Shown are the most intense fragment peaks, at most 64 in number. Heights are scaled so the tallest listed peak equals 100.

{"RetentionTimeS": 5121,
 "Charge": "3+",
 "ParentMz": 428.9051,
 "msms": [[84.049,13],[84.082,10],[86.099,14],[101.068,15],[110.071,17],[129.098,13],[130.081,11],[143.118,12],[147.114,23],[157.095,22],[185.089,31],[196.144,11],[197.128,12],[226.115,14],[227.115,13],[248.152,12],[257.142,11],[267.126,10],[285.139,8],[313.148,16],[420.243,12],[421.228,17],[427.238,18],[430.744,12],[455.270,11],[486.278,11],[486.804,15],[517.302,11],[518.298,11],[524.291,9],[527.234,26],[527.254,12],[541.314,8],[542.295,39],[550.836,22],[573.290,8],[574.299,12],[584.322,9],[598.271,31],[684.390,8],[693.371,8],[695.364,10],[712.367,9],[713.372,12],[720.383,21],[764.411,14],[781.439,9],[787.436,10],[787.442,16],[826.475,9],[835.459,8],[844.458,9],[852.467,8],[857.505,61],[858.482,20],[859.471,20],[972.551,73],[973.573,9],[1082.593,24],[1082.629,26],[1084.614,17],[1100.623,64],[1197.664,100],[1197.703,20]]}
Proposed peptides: no peptide assigned
Neutral mass: 1283.693 Da

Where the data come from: The sample: organism: Helicobacter pylori. Digested with trypsin.